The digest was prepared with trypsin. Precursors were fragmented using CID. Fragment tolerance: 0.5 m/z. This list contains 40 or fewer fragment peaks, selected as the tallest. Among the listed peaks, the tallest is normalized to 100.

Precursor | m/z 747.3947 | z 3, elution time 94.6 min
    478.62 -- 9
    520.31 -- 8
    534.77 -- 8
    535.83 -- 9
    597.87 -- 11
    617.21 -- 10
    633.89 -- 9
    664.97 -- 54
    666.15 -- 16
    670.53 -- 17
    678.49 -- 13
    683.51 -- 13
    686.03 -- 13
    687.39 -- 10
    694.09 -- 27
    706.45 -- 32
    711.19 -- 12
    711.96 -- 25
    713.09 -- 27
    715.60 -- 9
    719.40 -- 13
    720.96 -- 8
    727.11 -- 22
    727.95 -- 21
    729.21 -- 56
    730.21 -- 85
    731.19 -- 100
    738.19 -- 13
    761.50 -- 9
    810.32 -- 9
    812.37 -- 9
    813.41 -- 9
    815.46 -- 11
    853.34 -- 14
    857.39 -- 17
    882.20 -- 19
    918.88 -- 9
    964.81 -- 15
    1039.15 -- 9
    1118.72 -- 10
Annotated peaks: y7 = 857.39; b8 = 812.37; b10 2+ +EE = 535.83; b16 2+ = 882.20; b12-H2O 2+ = 633.89; b13-H2O 2+ = 683.51; b14-H2O 2+ = 727.11
First choice: VNVSELAVEELTVSEYLAFK (90%)
Calculated monoisotopic mass: 2239.1624 Da
Error: -0.0 ppm
Precursor neutral mass: 2239.162 Da